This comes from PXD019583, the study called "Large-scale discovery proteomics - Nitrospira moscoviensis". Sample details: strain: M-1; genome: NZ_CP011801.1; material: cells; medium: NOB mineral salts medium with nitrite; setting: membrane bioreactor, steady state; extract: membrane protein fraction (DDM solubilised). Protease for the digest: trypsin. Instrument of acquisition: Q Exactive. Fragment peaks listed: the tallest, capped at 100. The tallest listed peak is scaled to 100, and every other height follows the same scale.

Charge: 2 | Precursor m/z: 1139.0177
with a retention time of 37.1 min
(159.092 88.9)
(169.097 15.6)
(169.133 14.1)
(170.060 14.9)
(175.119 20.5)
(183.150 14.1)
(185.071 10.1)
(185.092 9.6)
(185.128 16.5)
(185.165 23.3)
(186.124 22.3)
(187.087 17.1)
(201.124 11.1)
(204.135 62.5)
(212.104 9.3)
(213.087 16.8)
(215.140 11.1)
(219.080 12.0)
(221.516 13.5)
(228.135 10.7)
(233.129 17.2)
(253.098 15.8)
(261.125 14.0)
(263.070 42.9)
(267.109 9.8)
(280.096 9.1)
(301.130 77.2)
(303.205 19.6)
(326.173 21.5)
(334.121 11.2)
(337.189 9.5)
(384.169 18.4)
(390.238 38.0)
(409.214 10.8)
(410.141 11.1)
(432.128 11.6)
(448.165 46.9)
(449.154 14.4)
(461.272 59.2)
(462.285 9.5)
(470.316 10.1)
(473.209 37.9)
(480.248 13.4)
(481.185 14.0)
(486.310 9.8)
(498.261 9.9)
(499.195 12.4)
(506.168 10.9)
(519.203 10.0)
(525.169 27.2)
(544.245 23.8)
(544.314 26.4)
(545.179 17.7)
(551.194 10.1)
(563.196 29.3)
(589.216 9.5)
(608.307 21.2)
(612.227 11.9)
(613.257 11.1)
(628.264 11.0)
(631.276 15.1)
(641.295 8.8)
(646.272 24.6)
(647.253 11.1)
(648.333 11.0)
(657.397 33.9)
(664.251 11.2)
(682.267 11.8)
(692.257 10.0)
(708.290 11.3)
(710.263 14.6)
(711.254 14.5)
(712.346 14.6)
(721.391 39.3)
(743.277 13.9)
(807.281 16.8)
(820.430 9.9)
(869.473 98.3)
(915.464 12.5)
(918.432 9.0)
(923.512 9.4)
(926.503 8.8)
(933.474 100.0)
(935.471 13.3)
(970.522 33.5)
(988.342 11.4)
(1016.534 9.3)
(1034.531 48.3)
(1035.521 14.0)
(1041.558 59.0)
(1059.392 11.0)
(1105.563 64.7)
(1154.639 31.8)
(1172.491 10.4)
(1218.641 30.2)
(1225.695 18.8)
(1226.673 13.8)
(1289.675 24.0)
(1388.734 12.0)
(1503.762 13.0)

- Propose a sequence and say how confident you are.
  GGWM(+15.99)DFDYAIATPDLM(+15.99)ASVGK 99%

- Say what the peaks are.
  y2 204.135 | y3 303.205 | y4 390.238 | y5 461.272 | y6 608.307 | y7 721.391 | y9 933.474 | y10 1034.531 | y11 1105.563 | y12 1218.641 | y13 1289.675 | b3 301.130 | b4 448.165 | b5 563.196 | b6 710.263 | b8 988.342 | b9 1059.392 | b10 1172.491 | y2-18 186.124 | y6-64 544.314 | y7-64 657.397 | y9-64 869.473 | y9-18 915.464 | y10-64 970.522 | y11-64 1041.558 | y12-64 1154.639 | b4-64 384.169 | b5-64 499.195 | b5-18 545.179 | b6-18 692.257 | b7-18 807.281 | a6 682.267 | internal PDL 326.173 | internal M(+15.99)DF 410.141 | internal WM(+15.99)D 449.154 | internal PDLM(+15.99) 473.209 | internal GWM(+15.99)D 506.168 | internal M(+15.99)DFD 525.169 | internal PDLM(+15.99)A 544.245 | internal PDLM(+15.99)AS 631.276 | imm(W) 159.092

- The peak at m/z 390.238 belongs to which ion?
  At m/z 390.238: y4, corresponding to the last 4 residues (SVGK), charge 1+.

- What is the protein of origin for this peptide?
  Large ribosomal subunit protein uL1 (rplA, A0A0K2G9K8), residues 102 to 122.

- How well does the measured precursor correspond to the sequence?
  m/z (calc) = 1139.0138; error = +3.5 ppm.